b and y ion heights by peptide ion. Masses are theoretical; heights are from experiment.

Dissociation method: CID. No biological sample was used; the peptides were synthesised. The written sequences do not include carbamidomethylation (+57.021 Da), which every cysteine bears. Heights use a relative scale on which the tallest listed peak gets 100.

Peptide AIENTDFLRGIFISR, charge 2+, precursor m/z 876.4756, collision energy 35
* 262.151 -> 2 y(2)
* 314.171 -> 1 b(3)
* 375.235 -> 3 y(3)
* 428.214 -> 1 b(4)
* 481.301 -> 2 y(8)^2+
* 522.303 -> 14 y(4)
* 529.262 -> 3 b(5)
* 554.835 -> 100 y(9)^2+
* 559.285 -> 4 b(10)^2+
* 612.348 -> 7 y(10)^2+
* 615.828 -> 1 b(11)^2+
* 635.388 -> 4 y(5)
* 644.289 -> 2 b(6)
* 662.872 -> 5 y(11)^2+
* 689.362 -> 3 b(12)^2+
* 692.409 -> 38 y(6)
* 719.894 -> 75 y(12)^2+
* 745.904 -> 2 b(13)^2+
* 784.415 -> 6 y(13)^2+
* 789.420 -> 2 b(14)^2+
* 791.357 -> 2 b(7)
* 840.957 -> 4 y(14)^2+
* 848.510 -> 4 y(7)
* 904.441 -> 2 b(8)
* 961.594 -> 1 y(8)
* 1060.542 -> 13 b(9)
* 1108.663 -> 8 y(9)
* 1117.564 -> 3 b(10)
* 1223.690 -> 1 y(10)
* 1230.648 -> 11 b(11)
* 1324.737 -> 1 y(11)
* 1377.716 -> 8 b(12)
* 1438.780 -> 1 y(12)
* 1490.800 -> 8 b(13)
* 1567.823 -> 1 y(13)
* 1577.832 -> 11 b(14)

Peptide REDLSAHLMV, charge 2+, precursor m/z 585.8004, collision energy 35
* 249.127 -> 3 y(2)
* 286.151 -> 1 b(2)
* 301.151 -> 1 b(5)^2+
* 329.173 -> 1 y(6)^2+
* 362.211 -> 1 y(3)
* 401.178 -> 4 b(3)
* 405.199 -> 61 b(7)^2+
* 443.229 -> 1 y(8)^2+
* 461.741 -> 100 b(8)^2+
* 499.270 -> 4 y(4)
* 507.750 -> 1 y(9)^2+
* 514.262 -> 2 b(4)
* 527.261 -> 56 b(9)^2+
* 570.307 -> 1 y(5)
* 601.294 -> 1 b(5)
* 657.339 -> 1 y(6)
* 672.331 -> 10 b(6)
* 770.423 -> 3 y(7)
* 809.390 -> 13 b(7)
* 885.450 -> 1 y(8)
* 922.474 -> 6 b(8)
* 1014.492 -> 1 y(9)
* 1053.515 -> 1 b(9)

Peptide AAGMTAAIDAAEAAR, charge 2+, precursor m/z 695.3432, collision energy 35
* 200.103 -> 2 b(3)
* 246.156 -> 11 y(2)
* 317.193 -> 20 y(3)
* 331.143 -> 6 b(4)
* 352.172 -> 1 y(7)^2+
* 432.191 -> 13 b(5)
* 444.233 -> 2 y(9)^2+
* 446.236 -> 38 y(4)
* 503.228 -> 24 b(6)
* 517.273 -> 41 y(5)
* 530.275 -> 4 y(11)^2+
* 574.265 -> 37 b(7)
* 588.310 -> 41 y(6)
* 595.795 -> 14 y(12)^2+
* 624.306 -> 9 y(13)^2+
* 687.349 -> 20 b(8)
* 703.337 -> 98 y(7)
* 802.376 -> 51 b(9)
* 816.421 -> 100 y(8)
* 873.413 -> 16 b(10)
* 887.458 -> 100 y(9)
* 944.451 -> 18 b(11)
* 958.495 -> 63 y(10)
* 1059.543 -> 64 y(11)
* 1073.493 -> 16 b(12)
* 1144.530 -> 9 b(13)
* 1190.583 -> 35 y(12)
* 1215.567 -> 13 b(14)
* 1247.605 -> 2 y(13)

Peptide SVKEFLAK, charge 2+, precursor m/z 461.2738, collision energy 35
* 147.113 -> 7 y(1)
* 187.108 -> 13 b(2)
* 218.150 -> 7 y(2)
* 222.626 -> 1 b(4)^2+
* 296.160 -> 1 b(5)^2+
* 304.176 -> 1 y(5)^2+
* 315.203 -> 2 b(3)
* 331.234 -> 3 y(3)
* 352.703 -> 1 b(6)^2+
* 368.224 -> 93 y(6)^2+
* 388.221 -> 1 b(7)^2+
* 417.758 -> 13 y(7)^2+
* 444.245 -> 13 b(4)
* 478.302 -> 15 y(4)
* 591.314 -> 3 b(5)
* 607.345 -> 51 y(5)
* 704.398 -> 9 b(6)
* 735.440 -> 100 y(6)
* 775.435 -> 17 b(7)
* 834.508 -> 1 y(7)

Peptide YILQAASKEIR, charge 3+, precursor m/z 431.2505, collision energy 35
* 175.119 -> 1 y(1)
* 209.126 -> 1 y(3)^2+
* 273.174 -> 1 y(4)^2+
* 277.155 -> 9 b(2)
* 288.203 -> 2 y(2)
* 316.690 -> 1 y(5)^2+
* 352.208 -> 1 y(6)^2+
* 387.727 -> 1 y(7)^2+
* 390.239 -> 1 b(3)
* 417.246 -> 1 y(3)
* 438.253 -> 1 b(8)^2+
* 502.774 -> 1 b(9)^2+
* 508.298 -> 100 y(9)^2+
* 518.297 -> 1 b(4)
* 545.341 -> 1 y(4)
* 559.316 -> 1 b(10)^2+
* 564.840 -> 5 y(10)^2+
* 589.334 -> 1 b(5)
* 632.373 -> 1 y(5)
* 660.372 -> 1 b(6)
* 703.410 -> 1 y(6)
* 747.404 -> 1 b(7)
* 774.447 -> 1 y(7)
* 875.499 -> 1 b(8)
* 902.505 -> 1 y(8)
* 1004.541 -> 1 b(9)